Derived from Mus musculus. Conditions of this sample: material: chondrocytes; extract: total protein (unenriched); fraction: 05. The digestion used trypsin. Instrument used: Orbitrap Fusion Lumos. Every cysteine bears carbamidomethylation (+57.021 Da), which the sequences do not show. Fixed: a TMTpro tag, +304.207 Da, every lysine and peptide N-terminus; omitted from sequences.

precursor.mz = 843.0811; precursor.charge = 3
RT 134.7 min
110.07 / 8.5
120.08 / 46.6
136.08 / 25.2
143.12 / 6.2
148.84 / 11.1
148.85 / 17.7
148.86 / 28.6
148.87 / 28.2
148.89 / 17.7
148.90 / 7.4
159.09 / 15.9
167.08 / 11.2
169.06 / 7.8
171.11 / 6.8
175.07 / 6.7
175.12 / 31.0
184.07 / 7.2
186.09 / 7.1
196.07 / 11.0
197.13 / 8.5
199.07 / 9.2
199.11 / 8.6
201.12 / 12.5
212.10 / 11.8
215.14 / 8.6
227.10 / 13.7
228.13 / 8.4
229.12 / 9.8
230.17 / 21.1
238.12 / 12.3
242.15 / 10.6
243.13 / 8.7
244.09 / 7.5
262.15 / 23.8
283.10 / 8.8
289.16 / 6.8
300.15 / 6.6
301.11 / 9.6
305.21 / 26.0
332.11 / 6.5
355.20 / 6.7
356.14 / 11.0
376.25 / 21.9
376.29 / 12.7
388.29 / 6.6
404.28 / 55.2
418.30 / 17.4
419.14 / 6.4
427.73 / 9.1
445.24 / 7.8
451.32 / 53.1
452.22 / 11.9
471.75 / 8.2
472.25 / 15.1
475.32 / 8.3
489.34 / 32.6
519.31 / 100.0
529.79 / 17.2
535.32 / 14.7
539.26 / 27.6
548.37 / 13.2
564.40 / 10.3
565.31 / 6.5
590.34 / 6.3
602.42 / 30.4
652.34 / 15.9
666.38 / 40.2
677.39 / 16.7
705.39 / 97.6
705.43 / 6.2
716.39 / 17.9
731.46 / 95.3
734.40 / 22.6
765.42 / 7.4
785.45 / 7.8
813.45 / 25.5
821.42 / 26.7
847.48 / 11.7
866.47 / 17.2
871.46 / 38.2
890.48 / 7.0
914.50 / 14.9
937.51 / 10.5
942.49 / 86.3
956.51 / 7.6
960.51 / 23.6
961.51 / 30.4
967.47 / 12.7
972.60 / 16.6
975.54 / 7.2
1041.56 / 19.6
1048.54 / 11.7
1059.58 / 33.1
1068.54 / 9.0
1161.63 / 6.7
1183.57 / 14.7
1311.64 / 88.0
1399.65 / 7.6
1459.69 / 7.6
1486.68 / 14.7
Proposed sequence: VFDFEVSSEDMATLLSYNR [near certain, 98%]
Modifications: only the fixed ones; Molecular formula: C106[13C]7H172N24[15N]2O37S; Calculated mass: 2526.2273 Da; Backbone bonds with an ion: 16 of 18; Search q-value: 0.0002; Observed mass: 2526.221 Da; Stretches of unproven order: F2-D3, S8-E9
Identified fragments: 120.08: immonium F, 136.08: immonium Y, 175.12: y1, 289.16: y2, 305.21: tag ion, 332.11: internal-SED, 376.29: a1, 404.28: b1, 419.14: internal-SSED, 452.22: y3, 539.26: y4, 652.34: y5, 666.38: b3, 765.42: y6, 785.45: a4, 813.45: b4, 866.47: y7, 914.50: a5, 937.51: y8, 942.49: b5, 1041.56: b6, 1068.54: y9, 1183.57: y10, 1399.65: y12, 1459.69: b10, 1486.68: y13